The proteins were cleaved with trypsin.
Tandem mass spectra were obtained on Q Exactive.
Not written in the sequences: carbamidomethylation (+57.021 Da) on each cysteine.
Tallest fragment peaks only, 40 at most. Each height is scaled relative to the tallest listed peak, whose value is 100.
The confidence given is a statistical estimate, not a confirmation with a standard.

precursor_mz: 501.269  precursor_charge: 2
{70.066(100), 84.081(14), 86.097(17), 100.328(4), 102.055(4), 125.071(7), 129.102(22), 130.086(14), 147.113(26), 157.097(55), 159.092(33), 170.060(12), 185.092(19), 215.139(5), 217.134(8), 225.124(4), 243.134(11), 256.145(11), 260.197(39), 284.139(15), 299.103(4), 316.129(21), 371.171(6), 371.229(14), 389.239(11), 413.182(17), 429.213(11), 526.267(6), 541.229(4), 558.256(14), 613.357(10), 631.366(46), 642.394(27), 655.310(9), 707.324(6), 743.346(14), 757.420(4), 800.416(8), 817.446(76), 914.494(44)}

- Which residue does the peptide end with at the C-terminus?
  Lysine, written K.

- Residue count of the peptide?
  It contains 8 residues.

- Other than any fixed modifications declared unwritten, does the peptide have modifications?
  None to report.

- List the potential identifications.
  {"SPWEIELK": "99%"}

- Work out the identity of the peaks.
  70.066: Imm-P, 84.081: Imm-K-17, 86.097: Imm-L/I, 102.055: Imm-E, 129.102: y1-18, 130.086: y1-17, 147.113: y1, 157.097: a2, 159.092: Imm-W, 185.092: b2, 215.139: int EI-28, 225.124: int EI-18, 243.134: int EI, 256.145: int PW-28, 260.197: y2, 284.139: int PW, 316.129: int WE, 371.171: b3, 371.229: y3-18, 389.239: y3, 413.182: int PWE, 429.213: int WEI, 526.267: int PWEI, 558.256: int WEIE, 613.357: y5-18, 631.366: y5, 655.310: int PWEIE, 800.416: y6-17, 817.446: y6, 914.494: y7

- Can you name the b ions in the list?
  b2 and b3.

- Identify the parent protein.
  TRAP transporter substrate-binding protein DctP (FUT82_07170, A0AAE6ITT1, Treponema phagedenis), residues 38 to 45; number of other genes with the same peptide: 2.

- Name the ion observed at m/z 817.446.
  m/z 817.446 represents y6, namely the last 6 residues (WEIELK), charge 1+.